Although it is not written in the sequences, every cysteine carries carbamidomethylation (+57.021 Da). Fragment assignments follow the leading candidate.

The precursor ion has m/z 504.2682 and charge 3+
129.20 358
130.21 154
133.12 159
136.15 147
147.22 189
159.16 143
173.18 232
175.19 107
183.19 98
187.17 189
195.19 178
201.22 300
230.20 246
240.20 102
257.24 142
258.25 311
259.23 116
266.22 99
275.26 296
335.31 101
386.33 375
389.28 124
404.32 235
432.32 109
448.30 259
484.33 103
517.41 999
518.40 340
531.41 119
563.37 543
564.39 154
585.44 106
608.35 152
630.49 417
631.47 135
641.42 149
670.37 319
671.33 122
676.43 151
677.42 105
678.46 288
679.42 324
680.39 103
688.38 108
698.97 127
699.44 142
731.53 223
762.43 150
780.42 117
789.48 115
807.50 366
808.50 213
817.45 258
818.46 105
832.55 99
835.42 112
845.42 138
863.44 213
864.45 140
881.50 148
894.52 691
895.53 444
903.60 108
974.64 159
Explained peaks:
* 147.22 = y1 +K
* 275.26 = y2 +Q
* 404.32 = y3 +E
* 517.41 = y4 +L
* 630.49 = y5 +I
* 731.53 = y6 +T
* 832.55 = y7 +T
* 903.60 = y8 +A
* 974.64 = y9 +A
* 641.42 = y12^2 +LGH
* 698.97 = y13^2 +D
* 230.20 = b3 +GGD
* 608.35 = b7
* 679.42 = b8 +A
* 780.42 = b9 +T
* 881.50 = b10 +T
* 129.20 = y1-18
* 257.24 = y2-18
* 258.25 = y2-17
* 386.33 = y3-18
* 762.43 = b9-18
* 863.44 = b10-18
* 432.32 = b10-18^2
* 518.40 = y4 M+1
* 631.47 = y5 M+1
* 680.39 = b8 M+1
* 864.45 = b10-18 M+1
Likeliest peptide: GGDLGHAATTILEQK
Posterior probability: 99%
PTMs: none
Elemental formula: C64H107N19O23
Calculated mass: 1509.7787 Da
Cleavages seen: 11 of 14
Order not fixed by the main ion series: L4-H6

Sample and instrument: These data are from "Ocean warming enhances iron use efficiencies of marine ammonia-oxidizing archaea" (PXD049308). Taxonomy: Nitrosopumilus maritimus SCM1. Sample details: strain: SCM1; material: whole cells; medium: trace metal clean medium with 1 mM ammonia. Proteins were subjected to digestion with trypsin. MS/MS acquired on Orbitrap Fusion. Low-resolution MS/MS; allow 0.5 m/z on fragment masses.